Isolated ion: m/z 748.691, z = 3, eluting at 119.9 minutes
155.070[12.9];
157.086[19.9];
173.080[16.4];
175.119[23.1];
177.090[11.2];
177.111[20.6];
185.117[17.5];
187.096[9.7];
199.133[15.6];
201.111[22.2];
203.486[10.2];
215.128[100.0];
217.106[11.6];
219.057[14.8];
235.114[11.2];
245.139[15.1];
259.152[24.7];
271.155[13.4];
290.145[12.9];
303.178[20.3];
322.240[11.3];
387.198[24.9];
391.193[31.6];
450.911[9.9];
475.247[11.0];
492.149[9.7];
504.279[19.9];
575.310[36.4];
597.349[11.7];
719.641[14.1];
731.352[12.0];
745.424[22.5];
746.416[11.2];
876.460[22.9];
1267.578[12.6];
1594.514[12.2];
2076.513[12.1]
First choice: TQQYDDLIDEFMK[Acetyl]AITDR
Estimated confidence: good
Theoretical neutral mass: 2243.0416 Da | Explained intensity: 28% | Bonds covered: 8 of 17 | Species: Homo sapiens | Stretches of unproven order: T1-I8, D9-F11
Matched peaks:
m/z 175.12: y1
m/z 290.15: y2
m/z 391.19: y3
m/z 504.28: y4
m/z 575.31: y5
m/z 745.42: y6
m/z 876.46: y7
m/z 1267.58: y10
m/z 187.10: y3-H2O++

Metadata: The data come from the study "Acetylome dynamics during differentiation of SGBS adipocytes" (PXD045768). Sample source (organism): Homo sapiens. Conditions of this sample: strain: SGBS; material: differentiating adipocytes (cells); treatment: adipogenic differentiation; extract: acetyl-lysine immunoaffinity enriched peptides. Proteolysis: trypsin. Instrument for these spectra: Q Exactive HF.